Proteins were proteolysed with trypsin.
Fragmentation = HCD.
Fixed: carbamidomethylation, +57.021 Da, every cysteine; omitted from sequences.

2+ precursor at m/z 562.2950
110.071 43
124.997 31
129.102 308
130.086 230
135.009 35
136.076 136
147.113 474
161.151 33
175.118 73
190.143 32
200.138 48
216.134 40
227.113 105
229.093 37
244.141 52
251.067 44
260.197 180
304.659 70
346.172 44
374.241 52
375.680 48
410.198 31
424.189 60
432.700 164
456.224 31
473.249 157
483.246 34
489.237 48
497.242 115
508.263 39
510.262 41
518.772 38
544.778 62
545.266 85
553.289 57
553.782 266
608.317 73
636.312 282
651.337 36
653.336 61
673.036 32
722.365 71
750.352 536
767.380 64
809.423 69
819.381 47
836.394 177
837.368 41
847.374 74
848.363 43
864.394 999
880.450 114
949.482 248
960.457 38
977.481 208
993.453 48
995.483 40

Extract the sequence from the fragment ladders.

Precursor m/z 562.2950 at 2+ works out to 1122.575 Da neutral mass.

y series (read from the C-terminus; start 19.018, water plus a proton):
y1 147.113: +128.095 = K
y2 260.197: +113.084 = L/I
y3 374.241: +114.044 = N
y5 651.337: +277.096 = perhaps N + Y (order unknown)
y7 809.423: +158.086 = perhaps A + S, or G + T (order unknown)
y8 880.450: +71.027 = A
MH+ minus the last y ion: 243.13 = perhaps D + K, or R + S (order unknown)

Take a proton (1.007) as the start and read the b series from the N-terminus:
b2 244.141: +243.134 = perhaps D + K, or R + S (order unknown)
b(n) 473.249: +229.108 = perhaps Q + T (order unknown)
b(n) 636.312: +163.063 = Y
b(n) 750.352: +114.040 = N
b(n) 864.394: +114.042 = N
b(n) 977.481: +113.087 = L/I
(MH+ - H2O) less the final b ion: 128.09 = K

That gives [gap 243.134]A[gap 158.086]YNNLK; these steps do not settle the rest. Leu and Ile weigh the same, so both are written L.

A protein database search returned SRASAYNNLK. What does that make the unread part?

- SR: calculated 243.133, observed 243.134
- SA: calculated 158.069, observed 158.086
Whole peptide: calculated 1122.578 Da, measured 1122.575.

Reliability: 0.99
Explained peaks: 129.102 y1-18 | 130.086 y1-17 | 136.076 immonium Y | 147.113 y1 | 227.113 b2-17 | 229.093 int NN | 244.141 b2 | 260.197 y2 | 374.241 y3 | 375.680 b7^2+ | 424.189 b8-17^2+ | 432.700 b8^2+ | 456.224 b5-17 | 473.249 b5 | 489.237 b9^2+ | 510.262 y9-17^2+ | 518.772 y9^2+ | 553.289 precursor-18^2+ | 553.782 precursor-17^2+ | 608.317 a6 | 636.312 b6 | 651.337 y5 | 750.352 b7 | 809.423 y7 | 836.394 a8 | 847.374 b8-17 | 864.394 b8 | 880.450 y8 | 949.482 a9 | 960.457 b9-17 | 977.481 b9